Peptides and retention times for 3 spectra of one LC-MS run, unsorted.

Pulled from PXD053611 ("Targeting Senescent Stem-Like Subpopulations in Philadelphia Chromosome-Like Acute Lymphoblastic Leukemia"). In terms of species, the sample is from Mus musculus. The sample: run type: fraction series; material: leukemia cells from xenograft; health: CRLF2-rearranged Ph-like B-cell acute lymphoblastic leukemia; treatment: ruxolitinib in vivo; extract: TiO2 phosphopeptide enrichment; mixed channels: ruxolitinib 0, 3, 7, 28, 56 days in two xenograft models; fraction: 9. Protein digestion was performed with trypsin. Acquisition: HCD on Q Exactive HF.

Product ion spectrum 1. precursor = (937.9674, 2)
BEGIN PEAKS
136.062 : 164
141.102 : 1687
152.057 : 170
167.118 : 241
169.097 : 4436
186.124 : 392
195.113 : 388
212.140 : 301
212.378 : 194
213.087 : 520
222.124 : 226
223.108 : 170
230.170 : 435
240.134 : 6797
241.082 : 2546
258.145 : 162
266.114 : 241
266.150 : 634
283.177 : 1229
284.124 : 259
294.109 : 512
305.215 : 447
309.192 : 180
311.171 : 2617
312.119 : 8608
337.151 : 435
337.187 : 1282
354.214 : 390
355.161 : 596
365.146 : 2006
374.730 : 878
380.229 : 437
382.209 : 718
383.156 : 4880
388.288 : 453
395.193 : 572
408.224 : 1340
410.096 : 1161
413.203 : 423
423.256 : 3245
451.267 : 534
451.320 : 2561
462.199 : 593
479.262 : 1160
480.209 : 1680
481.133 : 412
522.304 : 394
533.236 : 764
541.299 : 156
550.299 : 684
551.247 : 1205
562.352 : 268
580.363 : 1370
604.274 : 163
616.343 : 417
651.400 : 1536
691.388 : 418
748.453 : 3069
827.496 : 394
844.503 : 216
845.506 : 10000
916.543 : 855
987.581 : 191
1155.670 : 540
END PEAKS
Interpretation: (+42.01)-S(+79.97)EAAPAAPAAAPPAEK(+304.21)
Estimated confidence: almost certain, 99%
Annotated peaks: 141.102: AP-CO internal | 167.118: PP-CO internal | 169.097: AP internal | 195.113: PP internal | 240.134: AAP internal | 241.082: b2-H3PO4 | 266.150: APP internal | 305.215: intact tag | 311.171: AAPA internal | 312.119: b3-H3PO4 | 337.187: PAAP internal | 383.156: b4-H3PO4 | 395.193: PPAE internal | 408.224: PAAPA internal | 410.096: b3 | 451.320: y1 | 479.262: PAAPAA internal | 480.209: b5-H3PO4 | 481.133: b4 | 551.247: b6-H3PO4 | 562.352: y2-H2O | 580.363: y2 | 651.400: y3 | 748.453: y4 | 827.496: y5-H2O | 845.506: y5 | 916.543: y6 | 987.581: y7 | 1155.670: y9
Eluted at 48.3 min

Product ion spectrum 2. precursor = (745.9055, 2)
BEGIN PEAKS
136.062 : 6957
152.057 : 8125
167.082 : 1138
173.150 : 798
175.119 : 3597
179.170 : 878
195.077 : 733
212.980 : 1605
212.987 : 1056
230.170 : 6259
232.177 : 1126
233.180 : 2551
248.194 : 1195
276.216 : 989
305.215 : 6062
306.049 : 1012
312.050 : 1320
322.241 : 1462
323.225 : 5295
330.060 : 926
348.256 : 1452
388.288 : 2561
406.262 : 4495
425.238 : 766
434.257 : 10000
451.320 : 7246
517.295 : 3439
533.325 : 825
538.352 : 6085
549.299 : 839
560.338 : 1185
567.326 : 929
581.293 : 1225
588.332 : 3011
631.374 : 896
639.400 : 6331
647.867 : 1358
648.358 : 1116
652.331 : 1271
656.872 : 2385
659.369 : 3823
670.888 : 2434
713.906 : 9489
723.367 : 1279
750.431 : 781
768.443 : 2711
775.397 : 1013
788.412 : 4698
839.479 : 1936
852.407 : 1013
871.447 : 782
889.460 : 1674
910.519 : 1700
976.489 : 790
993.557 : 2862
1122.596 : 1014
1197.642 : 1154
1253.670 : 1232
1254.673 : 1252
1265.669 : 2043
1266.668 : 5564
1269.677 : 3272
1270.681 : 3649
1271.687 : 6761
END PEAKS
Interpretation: (+304.21)-EM(+15.99)AAETSK(+304.21)
Estimated confidence: almost certain, 99%
Annotated peaks: 305.215: intact tag | 406.262: a1 | 434.257: b1 | 451.320: y1 | 517.295: b2-CH4SO | 538.352: y2 | 581.293: b2 | 588.332: b3-CH4SO | 639.400: y3 | 652.331: b3 | 659.369: b4-CH4SO | 713.906: parent-CH4SO²⁺ | 723.367: b4 | 750.431: y4-H2O | 768.443: y4 | 788.412: b5-CH4SO | 839.479: y5 | 852.407: b5 | 889.460: b6-CH4SO | 910.519: y6 | 976.489: b7-CH4SO | 993.557: y7-CH4SO
Eluted at 18.3 min

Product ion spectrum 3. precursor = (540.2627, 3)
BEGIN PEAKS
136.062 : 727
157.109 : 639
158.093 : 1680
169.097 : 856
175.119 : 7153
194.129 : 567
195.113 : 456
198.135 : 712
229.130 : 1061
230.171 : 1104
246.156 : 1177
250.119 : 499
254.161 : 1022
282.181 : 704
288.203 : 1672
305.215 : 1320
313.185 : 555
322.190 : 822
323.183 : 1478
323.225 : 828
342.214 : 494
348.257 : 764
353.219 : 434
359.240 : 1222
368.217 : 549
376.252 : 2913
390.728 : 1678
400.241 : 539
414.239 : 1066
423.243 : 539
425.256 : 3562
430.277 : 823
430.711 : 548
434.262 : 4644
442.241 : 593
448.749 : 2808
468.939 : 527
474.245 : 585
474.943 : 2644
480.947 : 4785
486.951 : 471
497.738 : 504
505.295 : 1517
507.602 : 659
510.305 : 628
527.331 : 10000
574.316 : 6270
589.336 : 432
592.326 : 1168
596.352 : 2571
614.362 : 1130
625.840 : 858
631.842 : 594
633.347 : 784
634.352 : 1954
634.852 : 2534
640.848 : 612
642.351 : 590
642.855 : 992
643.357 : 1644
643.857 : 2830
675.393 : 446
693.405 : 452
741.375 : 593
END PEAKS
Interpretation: (+304.21)-AES(+79.97)PRS(+79.97)PALAR
Estimated confidence: almost certain, 99%
Annotated peaks: 157.109: y1-H2O | 158.093: y1-NH3 | 169.097: PA internal | 175.119: y1 | 229.130: y2-NH3 | 246.156: y2 | 254.161: PR internal | 282.181: PAL internal | 305.215: intact tag | 342.214: y3-NH3 | 348.257: a1 | 353.219: PALA internal | 359.240: y3 | 376.252: b1 | 414.239: b5-H3PO4²⁺ | 425.256: y8-H3PO4²⁺ | 430.277: y4 | 474.245: y8²⁺ | 497.738: b6-H3PO4²⁺ | 505.295: b2 | 507.602: parent-H3PO4³⁺ | 510.305: y5-NH3 | 527.331: y5 | 574.316: b3-H3PO4 | 596.352: y6-H3PO4
Eluted at 23.1 min